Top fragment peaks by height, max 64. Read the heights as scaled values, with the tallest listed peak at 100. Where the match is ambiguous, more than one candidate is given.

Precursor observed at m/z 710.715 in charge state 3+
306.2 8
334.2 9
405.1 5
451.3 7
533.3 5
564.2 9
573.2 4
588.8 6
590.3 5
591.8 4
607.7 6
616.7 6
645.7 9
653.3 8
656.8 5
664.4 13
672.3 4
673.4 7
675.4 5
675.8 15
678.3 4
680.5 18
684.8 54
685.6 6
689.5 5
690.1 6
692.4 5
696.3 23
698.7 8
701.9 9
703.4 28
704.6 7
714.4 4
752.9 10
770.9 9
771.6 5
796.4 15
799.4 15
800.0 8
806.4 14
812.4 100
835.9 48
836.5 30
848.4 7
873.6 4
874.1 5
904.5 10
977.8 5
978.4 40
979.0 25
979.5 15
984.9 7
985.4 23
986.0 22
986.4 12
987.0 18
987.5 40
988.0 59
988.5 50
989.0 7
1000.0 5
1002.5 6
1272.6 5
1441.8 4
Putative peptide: [TMTpro]-LDRPPMNALDIATQDR (99%)
Mods: a TMTpro tag on the N-terminus; Calculated monoisotopic mass: 2129.1224 Da; Bond coverage: 8 of 15
Assigned peaks: 978.4 (b15^2) | 703.4 (y6) | 985.4 (y9-17) | 799.4 (y14^2) | 806.4 (b12^2) | 770.9 (b11^2) | 1002.5 (y9) | 656.8 (b9^2) | 533.3 (b2) | 689.5 (b3) | 590.3 (y5) | 672.3 (b3-17) | 1441.8 (y13) | 714.4 (b10^2) | 573.2 (y5-17)

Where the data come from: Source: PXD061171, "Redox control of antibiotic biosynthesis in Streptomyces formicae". Biological source: Streptomyces formicae. Recorded for this sample: material: whole-cell biomass; medium: SFM agar; time: 5 days growth. Enzyme used for proteolysis: trypsin. Setup: Orbitrap Eclipse, CID. Fragment m/z values are accurate only to about 0.5.